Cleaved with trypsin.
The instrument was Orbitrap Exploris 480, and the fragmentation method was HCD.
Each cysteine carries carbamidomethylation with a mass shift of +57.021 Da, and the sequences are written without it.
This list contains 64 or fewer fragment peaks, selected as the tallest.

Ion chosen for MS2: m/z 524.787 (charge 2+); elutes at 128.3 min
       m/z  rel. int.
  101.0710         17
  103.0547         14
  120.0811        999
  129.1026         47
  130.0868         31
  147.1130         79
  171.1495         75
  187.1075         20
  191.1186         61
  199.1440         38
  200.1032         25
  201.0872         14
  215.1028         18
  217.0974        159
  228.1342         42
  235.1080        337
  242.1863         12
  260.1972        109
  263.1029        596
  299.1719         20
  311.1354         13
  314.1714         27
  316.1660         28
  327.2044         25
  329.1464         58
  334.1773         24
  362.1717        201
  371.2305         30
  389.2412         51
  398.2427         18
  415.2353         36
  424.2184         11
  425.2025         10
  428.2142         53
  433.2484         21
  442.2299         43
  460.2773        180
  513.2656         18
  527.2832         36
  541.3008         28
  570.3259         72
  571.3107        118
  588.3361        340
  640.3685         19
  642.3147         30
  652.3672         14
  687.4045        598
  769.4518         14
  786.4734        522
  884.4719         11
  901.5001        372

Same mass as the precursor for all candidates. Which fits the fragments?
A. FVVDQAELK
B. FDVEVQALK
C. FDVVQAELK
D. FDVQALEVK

Answer: C, FDVVQAELK. Matched b and y ions per candidate: 6 for A, 7 for B, 10 for C and 6 for D.

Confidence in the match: 0.99
Matched peaks: 120.0811 -> Imm-F | 687.4045 -> y6+ | 263.1029 -> b2+ | 786.4734 -> y7+ | 901.5001 -> y8+ | 588.3361 -> y5+ | 235.1080 -> a2+ | 362.1717 -> b3+ | 460.2773 -> y4+ | 571.3107 -> y5-NH3+ | 260.1972 -> y2+ | 147.1130 -> y1+ | 171.1495 -> internal-VV-CO | 570.3259 -> y5-H2O+ | 329.1464 -> internal-QAE | 428.2142 -> internal-VQAE | 389.2412 -> y3+ | 129.1026 -> y1-H2O+ | 442.2299 -> internal-DVVQ | 228.1342 -> internal-VQ | 199.1440 -> internal-VV | 130.0868 -> y1-NH3+ | 371.2305 -> y3-H2O+ | 314.1714 -> internal-DVV | 200.1032 -> internal-QA | 327.2044 -> internal-VVQ | 334.1773 -> a3+ | 299.1719 -> internal-VQA | 187.1075 -> internal-DV-CO | 398.2427 -> internal-VVQA | 215.1028 -> internal-DV | 101.0710 -> Imm-Q | 769.4518 -> y7-NH3+ | 201.0872 -> internal-AE | 311.1354 -> internal-QAE-H2O | 242.1863 -> y2-H2O+ | 884.4719 -> y8-NH3+